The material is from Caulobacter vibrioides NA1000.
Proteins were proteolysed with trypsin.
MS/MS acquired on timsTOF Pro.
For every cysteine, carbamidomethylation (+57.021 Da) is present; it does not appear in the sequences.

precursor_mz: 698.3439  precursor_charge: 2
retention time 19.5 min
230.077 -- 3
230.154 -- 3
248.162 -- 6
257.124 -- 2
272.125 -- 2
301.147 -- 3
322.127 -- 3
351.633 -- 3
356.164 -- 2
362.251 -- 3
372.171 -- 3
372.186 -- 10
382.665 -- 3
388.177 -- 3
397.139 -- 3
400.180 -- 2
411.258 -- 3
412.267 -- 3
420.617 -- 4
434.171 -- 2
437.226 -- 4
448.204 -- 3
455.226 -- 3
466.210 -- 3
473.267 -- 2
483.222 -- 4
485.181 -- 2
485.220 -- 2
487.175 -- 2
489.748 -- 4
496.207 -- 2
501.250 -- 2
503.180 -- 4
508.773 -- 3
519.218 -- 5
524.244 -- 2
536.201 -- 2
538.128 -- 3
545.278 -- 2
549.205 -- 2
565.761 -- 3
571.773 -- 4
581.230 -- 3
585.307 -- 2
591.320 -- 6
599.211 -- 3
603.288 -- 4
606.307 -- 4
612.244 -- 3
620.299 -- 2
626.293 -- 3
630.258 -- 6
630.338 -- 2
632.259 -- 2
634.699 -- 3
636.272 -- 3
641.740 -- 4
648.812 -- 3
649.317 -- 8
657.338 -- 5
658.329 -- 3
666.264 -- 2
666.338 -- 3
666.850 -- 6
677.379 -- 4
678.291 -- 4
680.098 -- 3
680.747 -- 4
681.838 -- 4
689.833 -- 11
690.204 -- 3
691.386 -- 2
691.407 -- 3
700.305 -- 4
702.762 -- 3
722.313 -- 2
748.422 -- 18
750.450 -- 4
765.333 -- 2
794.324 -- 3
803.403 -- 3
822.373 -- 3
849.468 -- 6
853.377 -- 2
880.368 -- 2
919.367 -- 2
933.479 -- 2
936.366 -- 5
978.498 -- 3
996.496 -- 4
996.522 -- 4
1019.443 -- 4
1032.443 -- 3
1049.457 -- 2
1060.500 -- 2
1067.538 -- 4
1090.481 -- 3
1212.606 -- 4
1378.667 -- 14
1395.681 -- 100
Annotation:
248.162: y2
691.407: y7
748.422: y8
849.468: y9
996.496: y10
1067.538: y11
620.299: y13^2
648.812: y14^2
272.125: b3
400.180: b5
936.366: b11
230.154: y2-18
978.498: y10-18
489.748: y10-18^2
483.222: b6-64
630.258: b7-18
372.186: a5
689.833: prec-17^2
1395.681: prec
Possible peptides:
#1 VGDGAM(ox)TGSGSVITK (very high)
Mods: oxidation on M6 | Chemical formula: C56H98N16O23S | Monoisotopic mass: 1394.6711 Da | Error: +1.5 ppm | Backbone bonds with an ion: 10 of 14 | Source protein: Bifunctional protein GlmU (glmU, B8GYT1) | Residues: 408-422 | Order not fixed by the main ion series: S9-S11, V12-I13, T14-K15